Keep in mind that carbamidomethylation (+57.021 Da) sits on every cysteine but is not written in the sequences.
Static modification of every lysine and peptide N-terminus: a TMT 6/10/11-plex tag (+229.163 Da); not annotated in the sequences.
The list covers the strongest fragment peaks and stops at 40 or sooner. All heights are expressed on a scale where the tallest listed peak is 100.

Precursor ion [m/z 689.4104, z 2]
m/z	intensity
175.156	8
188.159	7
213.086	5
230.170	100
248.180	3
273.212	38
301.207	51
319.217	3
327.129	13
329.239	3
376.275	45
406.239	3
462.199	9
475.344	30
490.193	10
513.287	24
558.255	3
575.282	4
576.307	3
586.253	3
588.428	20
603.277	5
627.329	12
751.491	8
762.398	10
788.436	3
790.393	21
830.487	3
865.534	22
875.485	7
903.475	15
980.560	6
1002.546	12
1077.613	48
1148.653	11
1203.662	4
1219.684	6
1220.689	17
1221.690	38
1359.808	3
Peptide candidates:
#1 APDNYIVK, 0.99
Molecular formula: C58[13C]8H106N12[15N]2O17; Precursor error: -0.5 ppm; Bond coverage: 7 of 7; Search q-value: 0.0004; Species: Mus musculus; Measured neutral mass: 1376.806 Da
Ions assigned: 230.170 is tag ion, 301.207 is b1, 1077.613 is y7, 376.275 is y1, 273.212 is a1, 475.344 is y2, 513.287 is b3, 865.534 is y5, 790.393 is b5, 588.428 is y3, 903.475 is b6, 327.129 is int PDN, 627.329 is b4, 1002.546 is b7, 762.398 is a5, 490.193 is int PDNY, 751.491 is y4, 875.485 is a6, 980.560 is y6, 603.277 is int PDNYI, 213.086 is int PD

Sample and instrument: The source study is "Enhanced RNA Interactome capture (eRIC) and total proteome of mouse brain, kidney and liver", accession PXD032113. The sample was sourced from Mus musculus. The sample: strain: C57BL/6J; genotype: wild type. Enzymatic digestion was performed using trypsin. These spectra were measured on Orbitrap Fusion Lumos.